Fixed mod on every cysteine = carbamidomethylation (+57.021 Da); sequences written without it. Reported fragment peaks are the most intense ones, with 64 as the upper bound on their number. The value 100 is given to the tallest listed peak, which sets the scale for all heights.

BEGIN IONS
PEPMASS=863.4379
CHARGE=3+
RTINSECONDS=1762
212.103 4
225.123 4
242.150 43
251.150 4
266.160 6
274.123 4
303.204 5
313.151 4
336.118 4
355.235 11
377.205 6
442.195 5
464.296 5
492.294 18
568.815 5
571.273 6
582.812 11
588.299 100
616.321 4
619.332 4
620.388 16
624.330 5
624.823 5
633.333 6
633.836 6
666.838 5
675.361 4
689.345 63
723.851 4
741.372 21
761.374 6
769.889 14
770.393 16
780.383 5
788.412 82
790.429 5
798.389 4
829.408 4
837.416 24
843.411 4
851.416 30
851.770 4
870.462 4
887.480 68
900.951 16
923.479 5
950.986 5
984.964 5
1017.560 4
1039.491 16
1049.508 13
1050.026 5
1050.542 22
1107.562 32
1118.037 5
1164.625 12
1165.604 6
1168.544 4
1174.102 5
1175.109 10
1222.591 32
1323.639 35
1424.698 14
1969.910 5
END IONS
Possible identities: {"LQLHKPGENFTTDGYVVTPNTEK": "confident, 99%"}
PTMs: none | Formula: C115H178N30O38 | Calculated monoisotopic mass: 2587.2918 Da | Mass error: +0.0 ppm | Explained intensity: 83% | Bonds covered: 16 of 22 | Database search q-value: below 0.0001 | Organism: Nezara viridula | Observed mass: 2587.292 Da
Peak assignments: 212.103 = int(PN), 225.123 = b2-NH3, 242.150 = b2, 251.150 = int(LH), 266.160 = int(HK), 313.151 = int(TPN), 336.118 = int(DGY), 355.235 = b3, 377.205 = y3, 442.195 = int(PNTE), 464.296 = a4, 492.294 = b4, 571.273 = y5-NH3, 582.812 = b10^2+, 588.299 = y5, 620.388 = b5, 624.330 = b11-H2O^2+, 624.823 = b11-NH3^2+, 633.333 = b11^2+, 633.836 = b11^2+ isotope, 689.345 = y6, 741.372 = b13^2+, 761.374 = b14-NH3^2+, 769.889 = b14^2+, 770.393 = y7-H2O, 788.412 = y7, 843.411 = y15^2+, 851.416 = b15^2+, 870.462 = y8-NH3, 887.480 = y8, 900.951 = b16^2+, 984.964 = y18^2+, 1017.560 = b9, 1050.542 = y9, 1107.562 = y10, 1164.625 = b10, 1174.102 = y21^2+, 1222.591 = y11, 1323.639 = y12, 1424.698 = y13

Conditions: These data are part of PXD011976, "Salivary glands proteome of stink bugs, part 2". Sample: Nezara viridula. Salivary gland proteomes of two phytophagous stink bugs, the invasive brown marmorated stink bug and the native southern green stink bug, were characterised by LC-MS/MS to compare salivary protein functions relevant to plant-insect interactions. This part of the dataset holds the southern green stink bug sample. Sample details: material: salivary glands; sex and stage: mature female; extract: soluble protein extract, trypsin digest. Protease for the digest: trypsin. MS instrument: Q Exactive Plus.